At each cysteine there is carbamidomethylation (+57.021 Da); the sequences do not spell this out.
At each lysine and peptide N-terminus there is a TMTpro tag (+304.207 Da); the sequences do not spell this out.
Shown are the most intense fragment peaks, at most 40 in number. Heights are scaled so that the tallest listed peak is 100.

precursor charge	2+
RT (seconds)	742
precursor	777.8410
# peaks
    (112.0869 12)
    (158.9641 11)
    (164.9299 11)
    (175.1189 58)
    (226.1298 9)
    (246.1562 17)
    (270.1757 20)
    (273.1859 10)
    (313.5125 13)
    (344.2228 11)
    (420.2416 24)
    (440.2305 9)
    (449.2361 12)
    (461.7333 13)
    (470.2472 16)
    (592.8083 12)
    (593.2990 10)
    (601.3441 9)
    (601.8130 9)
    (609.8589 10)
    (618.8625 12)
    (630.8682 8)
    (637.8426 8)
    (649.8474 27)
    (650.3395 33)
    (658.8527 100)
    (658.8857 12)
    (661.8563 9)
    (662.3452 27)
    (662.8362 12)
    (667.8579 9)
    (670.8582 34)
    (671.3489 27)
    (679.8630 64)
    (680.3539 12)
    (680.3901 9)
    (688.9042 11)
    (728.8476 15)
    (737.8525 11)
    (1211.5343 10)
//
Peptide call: DQRS[Phospho]AS[Phospho]RDR [90%]
Mods: phosphorylation on S4 and phosphorylation on S6
Bond coverage: 2 of 8
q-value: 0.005
From protein: Splicing factor U2AF 65 kDa subunit (U2AF2, P26368)
Location: 50-58
Organism: Homo sapiens
Measured neutral mass: 1553.667 Da
Order taken from the database: Q2-D8
Fragment assignments:
- 175.1189: y1
- 420.2416: b1
- 728.8476: p-H3PO4 2+
- 112.0869: R-NH3 immonium

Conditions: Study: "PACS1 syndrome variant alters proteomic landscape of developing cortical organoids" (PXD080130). Sample origin: Homo sapiens. Conditions of this sample: material: cortical organoids. Protease: trypsin. These are HCD spectra acquired on Orbitrap Fusion Lumos.